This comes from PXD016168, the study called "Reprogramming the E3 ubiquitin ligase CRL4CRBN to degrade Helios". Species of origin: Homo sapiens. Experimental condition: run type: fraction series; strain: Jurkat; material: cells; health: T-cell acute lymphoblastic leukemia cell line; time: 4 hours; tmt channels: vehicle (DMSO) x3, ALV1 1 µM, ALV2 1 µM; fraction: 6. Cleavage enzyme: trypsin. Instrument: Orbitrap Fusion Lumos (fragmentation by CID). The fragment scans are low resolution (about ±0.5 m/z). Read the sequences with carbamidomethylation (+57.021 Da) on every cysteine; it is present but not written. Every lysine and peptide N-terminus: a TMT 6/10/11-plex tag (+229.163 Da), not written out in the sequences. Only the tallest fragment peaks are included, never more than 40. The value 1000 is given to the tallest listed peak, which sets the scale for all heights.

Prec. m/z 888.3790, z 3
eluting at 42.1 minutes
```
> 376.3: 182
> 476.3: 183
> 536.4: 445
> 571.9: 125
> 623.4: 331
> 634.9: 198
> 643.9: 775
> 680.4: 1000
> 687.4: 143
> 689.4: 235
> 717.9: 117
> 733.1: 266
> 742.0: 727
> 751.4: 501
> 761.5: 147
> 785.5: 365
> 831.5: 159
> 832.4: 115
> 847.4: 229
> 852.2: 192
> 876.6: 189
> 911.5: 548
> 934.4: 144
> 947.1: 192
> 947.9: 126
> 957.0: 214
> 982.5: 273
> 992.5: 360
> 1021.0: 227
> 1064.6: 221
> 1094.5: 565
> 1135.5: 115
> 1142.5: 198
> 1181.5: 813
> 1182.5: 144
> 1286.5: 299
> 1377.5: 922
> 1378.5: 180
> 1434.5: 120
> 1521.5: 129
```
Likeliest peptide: MDPNCSCSPVGSCACAGSCK, 0.99
Theoretical neutral mass: 2662.1142 Da
Precursor mass error: +0.4 ppm
Matched intensity: 92%
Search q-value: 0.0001
Protein: Metallothionein-1X (MT1X, P80297)
Location: 1-20
Taxon: Homo sapiens
Precursor neutral mass: 2662.115 Da
Marked peaks: 376.3 is y1, 476.3 is b2, 536.4 is y2, 571.9 is y8++, 623.4 is y3, 634.9 is y10-H2O++, 643.9 is y10++, 680.4 is y4, 687.4 is b4, 689.4 is b10++, 717.9 is b11++, 733.1 is y12-H2O++, 742.0 is y12++, 751.4 is y5, 761.5 is b12++, 785.5 is y13++, 847.4 is b5, 911.5 is y6, 934.4 is b6, 957.0 is b15++, 982.5 is y7, 992.5 is b16++, 1021.0 is b17++, 1064.6 is b18++, 1094.5 is b7 or y18++, 1135.5 is b19-H2O++, 1142.5 is y8, 1181.5 is b8, 1182.5 is b8 isotope, 1286.5 is y10, 1377.5 is b10, 1378.5 is b10 isotope, 1434.5 is b11, 1521.5 is b12